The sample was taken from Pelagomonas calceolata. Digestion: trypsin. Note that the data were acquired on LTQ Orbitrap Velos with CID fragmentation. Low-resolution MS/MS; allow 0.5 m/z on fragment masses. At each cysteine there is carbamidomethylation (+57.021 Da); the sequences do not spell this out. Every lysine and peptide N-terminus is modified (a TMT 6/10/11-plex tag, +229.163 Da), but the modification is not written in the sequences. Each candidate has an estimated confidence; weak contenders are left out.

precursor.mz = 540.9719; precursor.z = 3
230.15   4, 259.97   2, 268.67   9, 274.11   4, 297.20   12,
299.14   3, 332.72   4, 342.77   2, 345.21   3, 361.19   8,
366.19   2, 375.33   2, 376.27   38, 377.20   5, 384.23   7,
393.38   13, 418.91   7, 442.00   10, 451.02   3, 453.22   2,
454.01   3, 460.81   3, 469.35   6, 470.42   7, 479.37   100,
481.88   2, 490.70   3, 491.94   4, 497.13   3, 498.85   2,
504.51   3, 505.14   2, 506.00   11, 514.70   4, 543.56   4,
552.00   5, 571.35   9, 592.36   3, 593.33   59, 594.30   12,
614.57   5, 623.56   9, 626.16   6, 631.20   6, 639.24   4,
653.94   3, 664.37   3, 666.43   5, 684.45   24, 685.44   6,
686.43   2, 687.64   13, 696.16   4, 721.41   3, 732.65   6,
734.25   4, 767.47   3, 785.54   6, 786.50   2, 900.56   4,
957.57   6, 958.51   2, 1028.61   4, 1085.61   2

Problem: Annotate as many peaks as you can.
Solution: 376.27 y1 +K, 268.67 y2(2+) +C, 593.33 y3 +G, 297.20 y3(2+), 664.37 y4 +A, 721.41 y5 +G, 361.19 y5(2+), 418.91 y6(2+) +D, 469.35 y7(2+) +T, 571.35 b3 +VLE, 684.45 b4 +I, 785.54 b5 +T, 393.38 b5(2+), 900.56 b6 +D, 957.57 b7 +G, 479.37 b7(2+), 1028.61 b8 +A, 1085.61 b9 +G, 623.56 b10(2+) +C, 666.43 b4-H2O, 767.47 b5-H2O, 442.00 b6-H2O(2+), 506.00 b8-H2O(2+), 377.20 y1 M+1, 594.30 y3 M+1, 685.44 b4 M+1, 786.50 b5 M+1, 958.51 b7 M+1

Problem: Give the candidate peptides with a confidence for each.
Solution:
  VLEITDGAGCK, 0.99

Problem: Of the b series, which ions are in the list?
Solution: b3, b4, b5, b6, b7, b8, b9 and b10.